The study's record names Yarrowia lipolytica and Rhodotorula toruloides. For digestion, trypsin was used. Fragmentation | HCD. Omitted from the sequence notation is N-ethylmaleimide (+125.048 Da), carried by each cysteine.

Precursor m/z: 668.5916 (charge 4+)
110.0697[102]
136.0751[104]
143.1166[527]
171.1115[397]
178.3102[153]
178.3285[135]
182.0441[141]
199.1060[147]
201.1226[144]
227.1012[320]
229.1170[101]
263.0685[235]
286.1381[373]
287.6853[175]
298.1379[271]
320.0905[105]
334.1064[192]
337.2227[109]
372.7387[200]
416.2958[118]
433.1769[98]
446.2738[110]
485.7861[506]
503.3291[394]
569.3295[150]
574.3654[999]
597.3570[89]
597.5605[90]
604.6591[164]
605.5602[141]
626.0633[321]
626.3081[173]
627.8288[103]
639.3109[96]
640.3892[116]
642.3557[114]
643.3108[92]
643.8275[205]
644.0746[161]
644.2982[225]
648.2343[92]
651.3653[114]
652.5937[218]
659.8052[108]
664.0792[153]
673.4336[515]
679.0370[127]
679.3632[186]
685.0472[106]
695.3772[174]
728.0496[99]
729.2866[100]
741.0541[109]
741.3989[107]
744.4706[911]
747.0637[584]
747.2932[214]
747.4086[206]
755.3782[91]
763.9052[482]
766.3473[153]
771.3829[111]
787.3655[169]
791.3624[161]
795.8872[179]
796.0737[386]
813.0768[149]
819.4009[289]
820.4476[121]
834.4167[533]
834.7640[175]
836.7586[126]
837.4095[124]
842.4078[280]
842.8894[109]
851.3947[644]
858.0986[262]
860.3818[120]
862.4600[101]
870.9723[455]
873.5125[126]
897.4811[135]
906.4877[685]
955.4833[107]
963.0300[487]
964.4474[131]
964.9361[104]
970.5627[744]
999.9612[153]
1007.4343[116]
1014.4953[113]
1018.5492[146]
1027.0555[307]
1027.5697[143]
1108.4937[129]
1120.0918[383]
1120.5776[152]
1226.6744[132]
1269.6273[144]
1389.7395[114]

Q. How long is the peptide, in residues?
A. It contains 24 residues.

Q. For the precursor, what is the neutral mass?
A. In daltons, 2670.337, from (m/z − 1.00728) × 4.

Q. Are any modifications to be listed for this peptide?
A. Yes, specifically oxidation on M4.

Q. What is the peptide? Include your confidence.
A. VADM[Oxidation]GEQLATIHYQQPEAVASIRK - 99%

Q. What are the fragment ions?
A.
- 574.3654: y5
- 744.4706: y7
- 970.5627: y9
- 906.4877: y16²⁺
- 851.3947: b15²⁺
- 747.0637: y20³⁺
- 834.4167: y22³⁺
- 143.1166: a2
- 673.4336: y6
- 485.7861: y9²⁺
- 963.0300: y17²⁺
- 763.9052: y13²⁺
- 870.9723: y15²⁺
- 171.1115: b2
- 503.3291: y4
- 796.0737: y21³⁺
- 1120.0918: y20²⁺
- 286.1381: b3
- 626.0633: y22⁴⁺
- 227.1012: int PE
- 1027.0555: y18²⁺
- 842.4078: b23³⁺
- 298.1379: int PEA
- 858.0986: y23³⁺
- 263.0685: int DM[Oxidation]
- 652.5937: prec-CH4SO⁴⁺
- 747.2932: b7
- 643.8275: y23⁴⁺
- 372.7387: y7²⁺
- 334.1064: int ADM[Oxidation]
- 287.6853: y5²⁺
- 695.3772: y12²⁺
- 787.3655: b14²⁺
- 604.6591: y16³⁺
- 644.0746: y23⁴⁺+i
- 999.9612: b18²⁺
- 199.1060: int PE-CO
- 1018.5492: y18-NH3²⁺
- 201.1226: int SI
- 897.4811: y16-H2O²⁺
- 1226.6744: y11
- 964.4474: b17²⁺
- 873.5125: y8
- 820.4476: y14²⁺
- 860.3818: b8
- 416.2958: y3
- 642.3557: y17³⁺
- 1389.7395: y12
- 337.2227: y6²⁺
- 842.8894: b15-NH3²⁺
- 685.0472: y18³⁺
- 320.0905: int DM[Oxidation]G
- 136.0751: Imm-Y
- 110.0697: Imm-H
- 862.4600: y15-NH3²⁺
- 729.2866: b7-H2O
- 728.0496: y19³⁺
- 433.1769: b4